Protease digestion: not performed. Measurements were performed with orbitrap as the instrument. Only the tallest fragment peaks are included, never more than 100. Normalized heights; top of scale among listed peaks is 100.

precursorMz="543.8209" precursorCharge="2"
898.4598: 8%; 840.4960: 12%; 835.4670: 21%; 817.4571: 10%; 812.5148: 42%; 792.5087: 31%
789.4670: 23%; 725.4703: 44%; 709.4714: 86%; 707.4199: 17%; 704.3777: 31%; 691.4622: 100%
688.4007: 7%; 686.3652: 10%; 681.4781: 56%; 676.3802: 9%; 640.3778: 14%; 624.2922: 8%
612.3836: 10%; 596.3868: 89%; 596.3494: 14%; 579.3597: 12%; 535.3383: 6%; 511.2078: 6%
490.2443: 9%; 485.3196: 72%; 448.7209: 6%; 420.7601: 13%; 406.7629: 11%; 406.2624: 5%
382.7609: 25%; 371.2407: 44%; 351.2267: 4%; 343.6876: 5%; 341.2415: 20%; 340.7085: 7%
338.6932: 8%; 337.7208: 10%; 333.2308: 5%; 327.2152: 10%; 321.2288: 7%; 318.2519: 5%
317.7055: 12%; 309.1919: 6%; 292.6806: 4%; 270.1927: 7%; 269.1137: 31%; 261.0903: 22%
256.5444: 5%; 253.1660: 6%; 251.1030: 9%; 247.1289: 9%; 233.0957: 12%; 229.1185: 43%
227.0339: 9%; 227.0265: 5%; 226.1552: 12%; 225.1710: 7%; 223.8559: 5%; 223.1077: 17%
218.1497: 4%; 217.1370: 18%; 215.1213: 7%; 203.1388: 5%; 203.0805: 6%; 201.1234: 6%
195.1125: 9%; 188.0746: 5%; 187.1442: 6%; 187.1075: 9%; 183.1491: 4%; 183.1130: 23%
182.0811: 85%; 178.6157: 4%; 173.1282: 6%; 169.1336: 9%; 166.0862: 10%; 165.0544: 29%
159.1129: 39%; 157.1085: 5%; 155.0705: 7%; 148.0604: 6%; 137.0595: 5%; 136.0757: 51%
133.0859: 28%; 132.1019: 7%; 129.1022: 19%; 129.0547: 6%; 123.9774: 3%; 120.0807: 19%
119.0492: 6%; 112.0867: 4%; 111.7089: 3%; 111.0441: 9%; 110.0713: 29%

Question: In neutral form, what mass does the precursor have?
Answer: 1085.627 Da, the result of (m/z minus 1.00728) times 2.

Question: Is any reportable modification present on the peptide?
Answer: No, none to report.

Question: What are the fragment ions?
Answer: y2 +EV 247.1289 | y7 817.4571 | b2 +RL 270.1927 | b3 +T 371.2407 | b5 +PK 596.3868 | b6 +L 709.4714 | b7^2 +M 420.7601 | y2-H2O 229.1185 | b2-NH3 253.1660 | b5-NH3 579.3597 | b6-H2O 691.4622 | a6 681.4781 | imm R-NH3 112.0867

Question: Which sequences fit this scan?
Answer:
1. RLTPKLMEV	very high, 99%

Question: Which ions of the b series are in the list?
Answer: b2, b3, b5, b6 and b7.

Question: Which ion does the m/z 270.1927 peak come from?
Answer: The peak at m/z 270.1927 comes from b2, that is, the first 2 residues (RL), charge 1+.

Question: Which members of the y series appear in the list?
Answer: y2 and y7.